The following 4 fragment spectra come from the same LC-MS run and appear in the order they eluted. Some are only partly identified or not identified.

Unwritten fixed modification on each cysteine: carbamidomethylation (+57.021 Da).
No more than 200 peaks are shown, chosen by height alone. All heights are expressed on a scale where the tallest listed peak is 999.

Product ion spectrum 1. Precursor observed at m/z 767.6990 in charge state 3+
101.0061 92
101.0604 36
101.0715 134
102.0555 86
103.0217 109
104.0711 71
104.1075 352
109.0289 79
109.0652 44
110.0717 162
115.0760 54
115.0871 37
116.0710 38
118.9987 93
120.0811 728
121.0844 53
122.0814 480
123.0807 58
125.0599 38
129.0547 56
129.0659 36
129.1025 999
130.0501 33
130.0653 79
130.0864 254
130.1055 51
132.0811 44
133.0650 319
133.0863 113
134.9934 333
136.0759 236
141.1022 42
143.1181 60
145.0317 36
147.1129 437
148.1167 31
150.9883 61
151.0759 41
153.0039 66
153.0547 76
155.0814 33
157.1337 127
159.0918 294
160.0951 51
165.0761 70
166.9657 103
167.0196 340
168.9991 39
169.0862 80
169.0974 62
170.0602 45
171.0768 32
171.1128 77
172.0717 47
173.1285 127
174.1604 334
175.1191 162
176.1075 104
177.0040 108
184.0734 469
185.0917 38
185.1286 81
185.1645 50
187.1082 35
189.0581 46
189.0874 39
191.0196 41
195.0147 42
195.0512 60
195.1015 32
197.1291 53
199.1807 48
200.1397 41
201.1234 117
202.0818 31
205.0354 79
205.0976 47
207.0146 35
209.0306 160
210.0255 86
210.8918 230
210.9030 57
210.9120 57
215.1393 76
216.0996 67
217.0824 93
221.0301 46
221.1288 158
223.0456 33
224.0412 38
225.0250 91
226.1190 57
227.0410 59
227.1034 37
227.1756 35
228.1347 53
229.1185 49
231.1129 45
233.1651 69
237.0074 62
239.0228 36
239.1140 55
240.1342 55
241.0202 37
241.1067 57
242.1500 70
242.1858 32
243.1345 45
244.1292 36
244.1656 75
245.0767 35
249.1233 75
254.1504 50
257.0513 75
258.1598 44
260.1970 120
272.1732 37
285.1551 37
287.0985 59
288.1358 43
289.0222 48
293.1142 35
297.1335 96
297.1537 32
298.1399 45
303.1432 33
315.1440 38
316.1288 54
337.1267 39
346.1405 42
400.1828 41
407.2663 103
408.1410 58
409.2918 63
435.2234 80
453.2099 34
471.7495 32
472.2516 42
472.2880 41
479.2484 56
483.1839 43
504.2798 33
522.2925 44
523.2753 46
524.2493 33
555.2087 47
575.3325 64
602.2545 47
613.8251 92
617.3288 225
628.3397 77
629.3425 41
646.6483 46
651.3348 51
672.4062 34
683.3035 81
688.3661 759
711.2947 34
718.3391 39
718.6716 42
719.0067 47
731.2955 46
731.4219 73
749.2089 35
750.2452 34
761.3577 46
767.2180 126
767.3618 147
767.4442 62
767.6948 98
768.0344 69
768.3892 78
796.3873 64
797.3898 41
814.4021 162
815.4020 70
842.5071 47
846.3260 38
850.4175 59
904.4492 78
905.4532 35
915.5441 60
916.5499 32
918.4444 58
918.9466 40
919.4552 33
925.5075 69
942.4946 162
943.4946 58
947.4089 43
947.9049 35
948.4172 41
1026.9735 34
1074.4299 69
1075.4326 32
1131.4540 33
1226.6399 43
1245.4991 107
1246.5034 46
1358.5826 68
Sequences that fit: {"FTDTHEDLDGNIKYEDFIK as its M+1 isotope": "99%"}
Chemical formula: C103H150N24O36
Peak assignments: 147.1129 = y1 +K, 260.1970 = y2 +I, 407.2663 = y3 +F, 522.2925 = y4 +D, 651.3348 = y5 +E, 814.4021 = y6 +Y, 942.4946 = y7 +K, 471.7495 = y7^2, 1226.6399 = y10 +GNI, 613.8251 = y10^2, 918.4444 = y15^2, 718.3391 = y18^3 +TDT, 249.1233 = b2 +FT, 602.2545 = b5 +DTH, 731.2955 = b6 +E, 846.3260 = b7 +D, 1074.4299 = b9 +LD, 1131.4540 = b10 +G, 1245.4991 = b11 +N, 1358.5826 = b12 +I, 947.4089 = b16^2, 129.1025 = y1-H2O, 130.0864 = y1-NH3, 242.1858 = y2-H2O, 504.2798 = y4-H2O, 796.3873 = y6-H2O, 231.1129 = b2-H2O, 346.1405 = b3-H2O, 221.1288 = a2, 761.3577 = parent-H2O^3, 767.3618 = parent^3, 285.1551 = internal GNI, 287.0985 = internal DGN, 400.1828 = internal LDGN, 408.1410 = internal YED, 483.1839 = internal DTHE, 555.2087 = internal YEDF, 102.0555 = Imm-E, 110.0717 = Imm-H, 120.0811 = Imm-F, 136.0759 = Imm-Y, 121.0844 = Imm-F iso1, 148.1167 = y1 iso1, 472.2516 = y7^2 iso1, 718.6716 = y18^3 iso1, 719.0067 = y18^3 iso2, 767.6948 = parent^3 iso1, 768.0344 = parent^3 iso2, 797.3898 = y6-H2O iso1, 815.4020 = y6 iso1, 918.9466 = y15^2 iso1, 919.4552 = y15^2 iso2, 943.4946 = y7 iso1, 947.9049 = b16^2 iso1, 1075.4326 = b9 iso1, 1246.5034 = b11 iso1

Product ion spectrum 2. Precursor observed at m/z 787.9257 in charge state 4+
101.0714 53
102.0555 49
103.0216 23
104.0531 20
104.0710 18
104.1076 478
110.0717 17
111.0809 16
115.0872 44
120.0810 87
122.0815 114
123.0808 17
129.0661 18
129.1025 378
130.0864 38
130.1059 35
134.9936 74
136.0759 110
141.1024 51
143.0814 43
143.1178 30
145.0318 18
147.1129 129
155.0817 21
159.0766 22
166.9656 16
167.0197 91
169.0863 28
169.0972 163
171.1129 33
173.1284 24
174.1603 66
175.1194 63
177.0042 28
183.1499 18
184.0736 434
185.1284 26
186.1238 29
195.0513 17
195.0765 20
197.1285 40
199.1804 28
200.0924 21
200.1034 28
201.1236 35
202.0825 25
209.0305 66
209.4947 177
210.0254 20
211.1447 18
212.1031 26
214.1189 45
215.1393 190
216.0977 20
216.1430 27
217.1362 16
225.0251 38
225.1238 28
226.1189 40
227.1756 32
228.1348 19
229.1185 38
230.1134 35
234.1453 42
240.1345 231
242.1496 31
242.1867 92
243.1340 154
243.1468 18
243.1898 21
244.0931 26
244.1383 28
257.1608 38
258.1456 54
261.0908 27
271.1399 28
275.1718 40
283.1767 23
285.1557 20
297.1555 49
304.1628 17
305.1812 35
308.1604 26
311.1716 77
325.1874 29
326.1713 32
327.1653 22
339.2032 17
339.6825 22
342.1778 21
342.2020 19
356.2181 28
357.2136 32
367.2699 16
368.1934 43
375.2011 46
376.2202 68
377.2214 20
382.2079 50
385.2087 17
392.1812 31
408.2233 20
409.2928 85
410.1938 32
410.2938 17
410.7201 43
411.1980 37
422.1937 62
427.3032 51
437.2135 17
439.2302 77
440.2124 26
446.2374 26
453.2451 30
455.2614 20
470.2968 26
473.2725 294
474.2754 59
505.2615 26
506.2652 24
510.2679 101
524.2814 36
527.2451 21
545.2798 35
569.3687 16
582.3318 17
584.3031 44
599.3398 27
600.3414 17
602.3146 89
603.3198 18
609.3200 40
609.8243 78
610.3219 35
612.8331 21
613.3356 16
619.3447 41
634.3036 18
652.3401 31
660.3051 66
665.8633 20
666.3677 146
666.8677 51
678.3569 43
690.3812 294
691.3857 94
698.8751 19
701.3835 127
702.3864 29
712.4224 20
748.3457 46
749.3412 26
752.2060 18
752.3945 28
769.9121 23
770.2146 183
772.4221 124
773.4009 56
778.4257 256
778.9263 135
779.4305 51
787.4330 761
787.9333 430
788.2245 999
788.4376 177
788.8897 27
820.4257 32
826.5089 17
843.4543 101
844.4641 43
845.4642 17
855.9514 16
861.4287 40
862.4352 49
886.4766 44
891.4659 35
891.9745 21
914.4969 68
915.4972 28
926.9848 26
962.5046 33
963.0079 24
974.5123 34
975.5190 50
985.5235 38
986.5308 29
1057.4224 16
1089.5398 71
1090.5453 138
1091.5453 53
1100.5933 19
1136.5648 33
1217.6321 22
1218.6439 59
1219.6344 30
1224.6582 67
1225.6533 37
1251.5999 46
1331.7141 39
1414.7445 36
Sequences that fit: {"VKDLLSNVGSSVGSAPAAGAAAPAAAAAAVEPAASK as its M+1 isotope": "90%"}
Chemical formula: C135H227N39O47
Protein's organism: Macrostomum lignano
Peak assignments: 147.1129 = y1 +K, 234.1453 = y2 +S, 305.1812 = y3 +A, 376.2202 = y4 +A, 473.2725 = y5 +P, 602.3146 = y6 +E, 701.3835 = y7 +V, 772.4221 = y8 +A, 843.4543 = y9 +A, 914.4969 = y10 +A, 985.5235 = y11 +A, 1224.6582 = y14 +PAA, 612.8331 = y14^2, 569.3687 = b5, 1100.5933 = b11, 1414.7445 = b15, 855.9514 = b19^2, 891.4659 = b20^2 +A, 926.9848 = b21^2 +A, 962.5046 = b22^2 +A, 129.1025 = y1-H2O, 130.0864 = y1-NH3, 455.2614 = y5-H2O, 228.1348 = y5-H2O^2, 584.3031 = y6-H2O, 211.1447 = b2-NH3, 325.1874 = b3-H2O, 326.1713 = b3-NH3, 698.8751 = b15-H2O^2, 102.0555 = Imm-E, 130.1059 = y1-H2O iso1, 377.2214 = y4 iso1, 474.2754 = y5 iso1, 603.3198 = y6 iso1, 613.3356 = y14^2 iso1, 702.3864 = y7 iso1, 844.4641 = y9 iso1, 845.4642 = y9 iso2, 891.9745 = b20^2 iso1, 915.4972 = y10 iso1, 963.0079 = b22^2 iso1, 986.5308 = y11 iso1, 1225.6533 = y14 iso1

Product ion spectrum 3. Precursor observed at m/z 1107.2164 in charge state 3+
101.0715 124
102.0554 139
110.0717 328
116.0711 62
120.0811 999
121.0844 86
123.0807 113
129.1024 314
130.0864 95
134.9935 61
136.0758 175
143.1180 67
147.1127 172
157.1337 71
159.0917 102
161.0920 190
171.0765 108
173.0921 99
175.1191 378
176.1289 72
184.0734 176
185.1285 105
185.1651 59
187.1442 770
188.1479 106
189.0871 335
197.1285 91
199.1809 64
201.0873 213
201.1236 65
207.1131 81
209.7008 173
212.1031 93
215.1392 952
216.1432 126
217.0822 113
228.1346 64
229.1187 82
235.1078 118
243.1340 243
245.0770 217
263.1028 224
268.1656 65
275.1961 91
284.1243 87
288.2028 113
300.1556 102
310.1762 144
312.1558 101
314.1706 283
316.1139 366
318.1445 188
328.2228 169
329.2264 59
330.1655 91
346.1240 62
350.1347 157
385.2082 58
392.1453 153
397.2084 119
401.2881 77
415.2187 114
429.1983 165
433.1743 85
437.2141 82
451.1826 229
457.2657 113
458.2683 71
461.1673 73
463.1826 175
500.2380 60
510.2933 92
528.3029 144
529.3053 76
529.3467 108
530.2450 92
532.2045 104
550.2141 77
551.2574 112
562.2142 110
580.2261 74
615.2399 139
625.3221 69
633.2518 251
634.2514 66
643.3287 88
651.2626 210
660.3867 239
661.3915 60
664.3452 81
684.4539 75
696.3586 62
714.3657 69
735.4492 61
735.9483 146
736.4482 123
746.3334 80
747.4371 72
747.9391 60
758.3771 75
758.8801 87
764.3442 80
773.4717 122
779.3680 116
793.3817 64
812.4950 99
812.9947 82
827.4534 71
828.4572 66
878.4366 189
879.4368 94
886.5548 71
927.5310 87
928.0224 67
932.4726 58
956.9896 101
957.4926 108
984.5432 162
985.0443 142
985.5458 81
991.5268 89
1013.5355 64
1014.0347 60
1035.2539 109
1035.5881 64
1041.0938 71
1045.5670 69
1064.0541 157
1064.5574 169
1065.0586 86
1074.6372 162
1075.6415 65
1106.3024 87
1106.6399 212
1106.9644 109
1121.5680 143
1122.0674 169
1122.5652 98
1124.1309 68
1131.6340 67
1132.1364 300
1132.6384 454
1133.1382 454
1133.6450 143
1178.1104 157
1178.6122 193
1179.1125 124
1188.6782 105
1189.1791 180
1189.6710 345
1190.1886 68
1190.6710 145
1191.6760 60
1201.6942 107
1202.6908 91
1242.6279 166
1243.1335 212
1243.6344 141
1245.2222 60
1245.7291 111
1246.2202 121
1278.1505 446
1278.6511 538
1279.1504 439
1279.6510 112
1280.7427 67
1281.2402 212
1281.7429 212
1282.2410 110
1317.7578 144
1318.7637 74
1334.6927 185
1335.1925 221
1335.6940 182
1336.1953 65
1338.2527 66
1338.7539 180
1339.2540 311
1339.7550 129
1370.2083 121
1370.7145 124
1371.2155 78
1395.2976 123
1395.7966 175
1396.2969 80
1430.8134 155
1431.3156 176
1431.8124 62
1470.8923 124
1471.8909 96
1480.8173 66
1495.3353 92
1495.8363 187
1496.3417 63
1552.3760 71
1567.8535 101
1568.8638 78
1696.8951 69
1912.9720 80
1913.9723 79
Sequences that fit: {"TSFDEAIAELDTLSEESYKDSTLIMQLLR as its M+1 isotope": "99%"}
Chemical formula: C144H232N34O53S
Peak assignments: 175.1191 = y1 +R, 288.2028 = y2 +L, 401.2881 = y3 +L, 529.3467 = y4 +Q, 660.3867 = y5 +M, 773.4717 = y6 +I, 886.5548 = y7 +L, 1074.6372 = y9 +ST, 1189.6710 = y10 +D, 1317.7578 = y11 +K, 1480.8173 = y12 +Y, 1567.8535 = y13 +S, 1696.8951 = y14 +E, 1912.9720 = y16 +SE, 956.9896 = y16^2, 1013.5355 = y17^2 +L, 1064.0541 = y18^2 +T, 1121.5680 = y19^2 +D, 1178.1104 = y20^2 +L, 1242.6279 = y21^2 +E, 1278.1505 = y22^2 +A, 1334.6927 = y23^2 +I, 1370.2083 = y24^2 +A, 189.0871 = b2 +TS, 451.1826 = b4 +FD, 580.2261 = b5 +E, 651.2626 = b6 +A, 764.3442 = b7 +I, 171.0765 = b2-H2O, 318.1445 = b3-H2O, 433.1743 = b4-H2O, 562.2142 = b5-H2O, 633.2518 = b6-H2O, 746.3334 = b7-H2O, 161.0920 = a2, 312.1558 = internal LDT-H2O, 314.1706 = internal EAI, 316.1139 = internal DEA, 328.2228 = internal TLI, 330.1655 = internal LDT, 346.1240 = internal SEE, 350.1347 = internal SFD, 385.2082 = internal EAIA, 392.1453 = internal FDE, 429.1983 = internal DEAI, 463.1826 = internal FDEA, 101.0715 = Imm-Q, 102.0554 = Imm-E, 120.0811 = Imm-F, 136.0758 = Imm-Y, 121.0844 = Imm-F iso1, 329.2264 = internal TLI iso1, 634.2514 = b6-H2O iso1, 661.3915 = y5 iso1, 957.4926 = y16^2 iso1, 1014.0347 = y17^2 iso1, 1064.5574 = y18^2 iso1, 1065.0586 = y18^2 iso2, 1075.6415 = y9 iso1, 1122.0674 = y19^2 iso1, 1122.5652 = y19^2 iso2, 1178.6122 = y20^2 iso1, 1179.1125 = y20^2 iso2, 1190.6710 = y10 iso1, 1191.6760 = y10 iso2, 1243.1335 = y21^2 iso1, 1243.6344 = y21^2 iso2, 1278.6511 = y22^2 iso1, 1279.1504 = y22^2 iso2, 1279.6510 = y22^2 iso3, 1318.7637 = y11 iso1, 1335.1925 = y23^2 iso1, 1335.6940 = y23^2 iso2, 1336.1953 = y23^2 iso3, 1370.7145 = y24^2 iso1, 1371.2155 = y24^2 iso2, 1568.8638 = y13 iso1, 1913.9723 = y16 iso1

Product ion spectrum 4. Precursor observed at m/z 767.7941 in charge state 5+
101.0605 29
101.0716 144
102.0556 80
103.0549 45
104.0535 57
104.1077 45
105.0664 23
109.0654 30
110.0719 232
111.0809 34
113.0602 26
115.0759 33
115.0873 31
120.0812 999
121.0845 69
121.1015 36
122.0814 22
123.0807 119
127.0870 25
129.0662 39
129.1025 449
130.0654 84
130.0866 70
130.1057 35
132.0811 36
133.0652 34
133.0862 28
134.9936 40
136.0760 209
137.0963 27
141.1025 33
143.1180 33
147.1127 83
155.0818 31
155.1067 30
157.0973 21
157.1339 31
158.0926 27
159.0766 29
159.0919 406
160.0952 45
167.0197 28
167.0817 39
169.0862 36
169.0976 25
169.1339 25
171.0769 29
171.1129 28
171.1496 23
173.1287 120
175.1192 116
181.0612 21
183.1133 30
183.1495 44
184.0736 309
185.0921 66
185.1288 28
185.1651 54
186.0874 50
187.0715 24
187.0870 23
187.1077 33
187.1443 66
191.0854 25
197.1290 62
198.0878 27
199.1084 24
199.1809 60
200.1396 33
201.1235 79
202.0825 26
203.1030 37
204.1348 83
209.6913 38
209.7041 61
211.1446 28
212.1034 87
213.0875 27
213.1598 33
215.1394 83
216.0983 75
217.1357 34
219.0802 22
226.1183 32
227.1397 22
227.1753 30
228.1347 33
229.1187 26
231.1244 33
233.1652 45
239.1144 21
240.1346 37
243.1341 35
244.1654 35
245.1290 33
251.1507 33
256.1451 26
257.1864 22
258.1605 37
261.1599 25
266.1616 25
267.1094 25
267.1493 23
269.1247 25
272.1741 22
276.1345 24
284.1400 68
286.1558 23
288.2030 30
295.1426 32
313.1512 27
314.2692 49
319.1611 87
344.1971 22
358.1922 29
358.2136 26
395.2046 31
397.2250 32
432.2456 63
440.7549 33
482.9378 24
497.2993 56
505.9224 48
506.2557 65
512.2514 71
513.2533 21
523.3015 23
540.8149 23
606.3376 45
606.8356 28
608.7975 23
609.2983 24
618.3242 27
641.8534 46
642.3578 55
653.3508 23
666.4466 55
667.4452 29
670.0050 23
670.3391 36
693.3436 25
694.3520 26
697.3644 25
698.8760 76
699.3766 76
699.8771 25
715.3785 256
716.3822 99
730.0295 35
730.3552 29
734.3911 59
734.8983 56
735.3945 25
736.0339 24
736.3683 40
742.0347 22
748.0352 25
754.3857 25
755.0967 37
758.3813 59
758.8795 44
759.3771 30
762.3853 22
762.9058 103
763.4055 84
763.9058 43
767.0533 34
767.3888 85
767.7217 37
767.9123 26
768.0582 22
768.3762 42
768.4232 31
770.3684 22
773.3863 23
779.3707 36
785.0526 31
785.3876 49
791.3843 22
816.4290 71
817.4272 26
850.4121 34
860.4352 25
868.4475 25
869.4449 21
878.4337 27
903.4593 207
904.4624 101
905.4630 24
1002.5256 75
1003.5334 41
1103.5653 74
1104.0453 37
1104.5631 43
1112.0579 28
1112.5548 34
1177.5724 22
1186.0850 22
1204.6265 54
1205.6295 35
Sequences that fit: {"KHEKPFLLSMANAGPNTNGSQFFITTVSTPWLDGK as its M+1 isotope": "75%", "KHEKPFLLSMANAGPNTN(+0.98)GSQFFITTVSTPWLDGK": "15%"}
Peak assignments for the first candidate: 147.1127 = y1 +K, 204.1348 = y2 +G, 319.1611 = y3 +D, 432.2456 = y4 +L, 618.3242 = y5 +W, 715.3785 = y6 +P, 358.1922 = y6^2, 816.4290 = y7 +T, 903.4593 = y8 +S, 1002.5256 = y9 +V, 1103.5653 = y10 +T, 1204.6265 = y11 +T, 266.1616 = b2 +KH, 395.2046 = b3 +E, 523.3015 = b4 +K, 440.7549 = b7^2 +PFL, 497.2993 = b8^2 +L, 540.8149 = b9^2 +S, 606.3376 = b10^2 +M, 641.8534 = b11^2 +A, 698.8760 = b12^2 +N, 734.3911 = b13^2 +A, 762.9058 = b14^2 +G, 868.4475 = b16^2 +PN, 670.0050 = b19^3 +TNG, 1112.0579 = b21^2 +SQ, 129.1025 = y1-H2O, 130.0866 = y1-NH3, 187.1077 = y2-NH3, 697.3644 = y6-H2O, 754.3857 = b14-NH3^2, 127.0870 = internal GP-CO, 129.0662 = internal AG, 155.0818 = internal GP, 158.0926 = internal AN-CO, 171.1129 = internal TP-CO, 173.1287 = internal LS-CO, 183.1133 = internal LS-H2O, 185.0921 = internal TT-H2O, 186.0874 = internal AN, 187.1443 = internal IT-CO, 191.0854 = internal SM-CO, 197.1290 = internal IT-H2O, 198.0878 = internal NT-H2O, 199.1084 = internal TP, 199.1809 = internal LL-CO, 201.1235 = internal LS, 203.1030 = internal TT, 212.1034 = internal PN, 215.1394 = internal IT, 216.0983 = internal NT, 217.1357 = internal PF-CO, 219.0802 = internal SM, 226.1183 = internal AGP, 227.1753 = internal LL, 229.1187 = internal LD, 233.1652 = internal FL-CO, 239.1144 = internal HE-CO, 245.1290 = internal PF, 256.1451 = internal PW-CO, 261.1599 = internal FL, 267.1094 = internal HE, 267.1493 = internal FF-CO, 269.1247 = internal GPN, 276.1345 = internal QF, 284.1400 = internal PW, 295.1426 = internal FF, 313.1512 = internal PNT, 358.2136 = internal PFL, 397.2250 = internal PWL, 512.2514 = internal PWLD, 101.0716 = Imm-Q, 102.0556 = Imm-E, 104.0535 = Imm-M, 110.0719 = Imm-H, 120.0812 = Imm-F, 159.0919 = Imm-W, 121.0845 = Imm-F iso1, 130.1057 = y1-H2O iso1, 160.0952 = Imm-W iso1, 513.2533 = internal PWLD iso1, 606.8356 = b10^2 iso1, 642.3578 = b11^2 iso1, 670.3391 = b19^3 iso1, 699.3766 = b12^2 iso1, 699.8771 = b12^2 iso2, 716.3822 = y6 iso1, 734.8983 = b13^2 iso1, 735.3945 = b13^2 iso2, 763.4055 = b14^2 iso1, 763.9058 = b14^2 iso2, 817.4272 = y7 iso1, 904.4624 = y8 iso1, 905.4630 = y8 iso2, 1003.5334 = y9 iso1, 1104.5631 = y10 iso1, 1112.5548 = b21^2 iso1, 1205.6295 = y11 iso1

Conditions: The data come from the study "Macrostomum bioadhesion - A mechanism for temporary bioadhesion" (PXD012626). The sample was taken from Macrostomum lignano. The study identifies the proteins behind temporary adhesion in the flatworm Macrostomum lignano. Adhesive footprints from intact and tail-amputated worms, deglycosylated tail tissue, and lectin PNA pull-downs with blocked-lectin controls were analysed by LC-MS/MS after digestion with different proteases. The sample: strain: DV1. Cleavage enzyme: trypsin. The instrument was Q Exactive, and the fragmentation method was HCD.